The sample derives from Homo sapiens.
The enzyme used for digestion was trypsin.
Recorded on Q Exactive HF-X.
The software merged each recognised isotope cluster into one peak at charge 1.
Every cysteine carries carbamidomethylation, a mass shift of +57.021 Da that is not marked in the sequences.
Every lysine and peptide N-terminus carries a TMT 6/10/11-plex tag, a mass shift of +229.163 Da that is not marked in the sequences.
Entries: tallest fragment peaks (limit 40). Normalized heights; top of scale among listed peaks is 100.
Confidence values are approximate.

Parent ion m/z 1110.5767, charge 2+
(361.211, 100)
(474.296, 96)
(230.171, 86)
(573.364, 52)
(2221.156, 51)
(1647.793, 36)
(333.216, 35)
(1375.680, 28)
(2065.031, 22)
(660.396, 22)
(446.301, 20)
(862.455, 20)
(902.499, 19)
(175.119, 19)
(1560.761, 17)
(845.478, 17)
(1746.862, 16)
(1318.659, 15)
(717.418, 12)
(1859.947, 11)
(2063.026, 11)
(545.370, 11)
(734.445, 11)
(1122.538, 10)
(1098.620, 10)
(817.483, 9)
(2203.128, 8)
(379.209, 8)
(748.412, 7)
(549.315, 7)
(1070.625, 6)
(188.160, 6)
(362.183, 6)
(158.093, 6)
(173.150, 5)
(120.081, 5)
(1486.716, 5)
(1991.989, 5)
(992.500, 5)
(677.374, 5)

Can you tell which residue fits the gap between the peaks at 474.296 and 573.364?
The two peaks differ by 99.068; this matches valine (V), residue mass 99.068.

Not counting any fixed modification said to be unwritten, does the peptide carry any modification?
None.

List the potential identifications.
MLVSGQGPVMENAQGLGFR
Certainty: 0.99
Other candidates: n/a

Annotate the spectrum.
Imm-F	120.081
y1-NH3	158.093
y1	175.119
tag ion	230.171
a1	333.216
b1	361.211
y3-NH3	362.183
y3	379.209
a2	446.301
b2	474.296
a3	545.370
y5	549.315
b3	573.364
b4	660.396
y6	677.374
b5	717.418
y7	748.412
a6	817.483
b6	845.478
y8	862.455
b7	902.499
a9	1070.625
b9	1098.620
y10	1122.538
y12	1318.659
y13	1375.680
y14-NH3	1486.716
y15	1560.761
y16	1647.793
y17	1746.862
y18	1859.947

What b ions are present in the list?
b1, b2, b3, b4, b5, b6, b7 and b9.

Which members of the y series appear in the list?
y1, y3, y5, y6, y7, y8, y10, y12, y13, y15, y16, y17 and y18.